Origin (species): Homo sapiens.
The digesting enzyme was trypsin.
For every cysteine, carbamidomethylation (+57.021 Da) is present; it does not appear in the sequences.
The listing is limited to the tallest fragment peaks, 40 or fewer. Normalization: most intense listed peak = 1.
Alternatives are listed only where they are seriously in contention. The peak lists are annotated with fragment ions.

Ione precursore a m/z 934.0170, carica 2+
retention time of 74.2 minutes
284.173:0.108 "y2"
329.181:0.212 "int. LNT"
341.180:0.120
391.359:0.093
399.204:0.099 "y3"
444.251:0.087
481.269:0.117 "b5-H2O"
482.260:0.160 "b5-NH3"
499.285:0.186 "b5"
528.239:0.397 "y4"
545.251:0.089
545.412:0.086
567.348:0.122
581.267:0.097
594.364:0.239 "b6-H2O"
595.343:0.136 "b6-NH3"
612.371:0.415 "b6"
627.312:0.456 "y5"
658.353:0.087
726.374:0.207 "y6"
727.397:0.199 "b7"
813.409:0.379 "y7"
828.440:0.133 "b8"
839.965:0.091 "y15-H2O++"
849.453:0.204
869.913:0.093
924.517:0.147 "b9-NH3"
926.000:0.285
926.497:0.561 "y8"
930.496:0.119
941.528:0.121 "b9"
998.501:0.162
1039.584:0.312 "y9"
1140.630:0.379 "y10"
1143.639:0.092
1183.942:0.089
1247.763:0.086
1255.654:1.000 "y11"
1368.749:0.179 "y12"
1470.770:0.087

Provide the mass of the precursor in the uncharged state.
First m/z − 1.00728, then × 2: 1866.019 Da.

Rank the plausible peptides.
GILNTIDTLLSVVEDHK (prob. 0.99)